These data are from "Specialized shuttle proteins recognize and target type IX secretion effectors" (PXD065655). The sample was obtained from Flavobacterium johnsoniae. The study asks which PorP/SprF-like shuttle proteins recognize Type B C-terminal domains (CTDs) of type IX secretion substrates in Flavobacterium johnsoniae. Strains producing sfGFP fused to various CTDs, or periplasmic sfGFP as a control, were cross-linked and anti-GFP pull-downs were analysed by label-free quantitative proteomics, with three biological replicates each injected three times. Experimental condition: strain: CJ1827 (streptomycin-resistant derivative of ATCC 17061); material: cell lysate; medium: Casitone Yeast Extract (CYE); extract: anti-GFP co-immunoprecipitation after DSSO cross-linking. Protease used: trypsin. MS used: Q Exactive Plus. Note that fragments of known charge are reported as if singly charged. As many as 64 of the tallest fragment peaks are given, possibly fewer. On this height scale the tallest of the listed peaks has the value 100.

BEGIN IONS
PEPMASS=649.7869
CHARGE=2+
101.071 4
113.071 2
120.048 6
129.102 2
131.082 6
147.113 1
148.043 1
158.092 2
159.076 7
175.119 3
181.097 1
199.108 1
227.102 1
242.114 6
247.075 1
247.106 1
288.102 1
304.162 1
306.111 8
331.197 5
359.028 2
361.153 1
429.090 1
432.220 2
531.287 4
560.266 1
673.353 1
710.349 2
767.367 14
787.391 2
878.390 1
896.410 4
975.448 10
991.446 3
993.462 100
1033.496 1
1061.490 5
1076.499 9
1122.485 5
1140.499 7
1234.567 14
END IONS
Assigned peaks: no assignments
Match: no peptide assigned
Measured neutral mass: 1297.559 Da